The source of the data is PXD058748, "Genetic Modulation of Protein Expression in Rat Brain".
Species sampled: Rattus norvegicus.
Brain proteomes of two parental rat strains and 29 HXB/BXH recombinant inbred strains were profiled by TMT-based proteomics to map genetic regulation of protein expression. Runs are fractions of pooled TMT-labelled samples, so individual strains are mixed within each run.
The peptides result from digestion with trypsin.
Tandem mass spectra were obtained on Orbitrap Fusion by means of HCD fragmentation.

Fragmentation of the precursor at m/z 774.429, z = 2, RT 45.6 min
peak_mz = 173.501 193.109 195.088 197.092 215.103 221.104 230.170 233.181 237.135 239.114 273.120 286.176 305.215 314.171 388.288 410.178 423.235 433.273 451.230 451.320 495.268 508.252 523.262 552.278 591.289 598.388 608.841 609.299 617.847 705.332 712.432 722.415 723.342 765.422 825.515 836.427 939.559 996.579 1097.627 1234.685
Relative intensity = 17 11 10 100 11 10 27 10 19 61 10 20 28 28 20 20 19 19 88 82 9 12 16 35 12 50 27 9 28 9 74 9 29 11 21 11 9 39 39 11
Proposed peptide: (ac)-TAVHTGNINFK(tmtpro)
Estimated confidence: 99%
Other possibilities: none found
Mods: acetylation on the N-terminus and a TMTpro tag on K11
Theoretical neutral mass: 1546.8428 Da
Intensity explained: 85%
Bond coverage: 9 of 10
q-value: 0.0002
Order taken from the database: T1-A2
Annotation: 197.092 (b2-H2O), 215.103 (b2), 221.104 (internal-HT-H2O), 237.135 (internal-VH), 239.114 (internal-HT), 273.120 (internal-TGN), 286.176 (a3), 305.215 (intact tag), 314.171 (b3), 410.178 (internal-HTGN), 423.235 (a4), 451.230 (b4), 451.320 (y1), 552.278 (b5), 591.289 (b6-H2O), 598.388 (y2), 608.841 (y8-H2O^2), 609.299 (b6), 617.847 (y8^2), 705.332 (b7-H2O), 712.432 (y3), 723.342 (b7), 765.422 (prec-H2O^2), 825.515 (y4), 836.427 (b8), 939.559 (y5), 996.579 (y6), 1097.627 (y7), 1234.685 (y8)